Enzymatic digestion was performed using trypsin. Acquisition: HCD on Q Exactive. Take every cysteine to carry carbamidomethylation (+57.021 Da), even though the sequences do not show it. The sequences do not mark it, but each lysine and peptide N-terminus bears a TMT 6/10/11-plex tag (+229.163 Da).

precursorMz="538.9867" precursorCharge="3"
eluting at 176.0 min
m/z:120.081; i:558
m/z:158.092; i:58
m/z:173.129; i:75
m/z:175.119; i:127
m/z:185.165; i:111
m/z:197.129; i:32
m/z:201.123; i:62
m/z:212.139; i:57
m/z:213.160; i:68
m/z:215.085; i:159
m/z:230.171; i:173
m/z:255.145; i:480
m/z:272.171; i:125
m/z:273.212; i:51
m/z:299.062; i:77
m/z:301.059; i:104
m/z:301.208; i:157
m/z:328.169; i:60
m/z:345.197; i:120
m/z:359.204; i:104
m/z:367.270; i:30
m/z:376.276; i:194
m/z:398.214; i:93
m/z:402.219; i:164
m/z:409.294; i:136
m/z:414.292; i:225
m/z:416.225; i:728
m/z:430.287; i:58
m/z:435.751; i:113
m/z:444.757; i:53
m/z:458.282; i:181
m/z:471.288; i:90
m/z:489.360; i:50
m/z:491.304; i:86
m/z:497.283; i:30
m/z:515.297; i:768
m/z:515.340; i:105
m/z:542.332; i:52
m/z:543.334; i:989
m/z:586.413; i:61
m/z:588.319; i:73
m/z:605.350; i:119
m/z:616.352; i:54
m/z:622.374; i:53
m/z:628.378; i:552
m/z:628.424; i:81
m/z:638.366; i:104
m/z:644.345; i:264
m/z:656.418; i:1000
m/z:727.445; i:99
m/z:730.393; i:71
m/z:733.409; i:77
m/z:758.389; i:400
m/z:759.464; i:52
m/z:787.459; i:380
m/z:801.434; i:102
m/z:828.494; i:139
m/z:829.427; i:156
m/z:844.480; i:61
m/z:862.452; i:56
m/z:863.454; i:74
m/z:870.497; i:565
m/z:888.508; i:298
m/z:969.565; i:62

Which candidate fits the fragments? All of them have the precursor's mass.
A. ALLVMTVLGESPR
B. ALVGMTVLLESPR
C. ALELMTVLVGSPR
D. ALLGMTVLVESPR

Answer: C
Count of matched b and y ions: 5 for A, 5 for B, 14 for C and 5 for D.

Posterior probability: 0.99
Peak assignments:
y1-NH3 158.092
internal-TV-CO 173.129
y1 175.119
internal-VL-CO 185.165
internal-TV 201.123
internal-VL 213.160
intact tag 230.171
y2-NH3 255.145
y2 272.171
a1 273.212
b1 301.208
y3 359.204
y4-H2O 398.214
b2 414.292
y4 416.225
y5-H2O 497.283
y5 515.297
a3 515.340
b3 543.334
y6 628.378
a4 628.424
b4 656.418
y7 727.445
a5 759.464
b5 787.459
y8 828.494
b6-H2O 870.497
b6 888.508
b7-H2O 969.565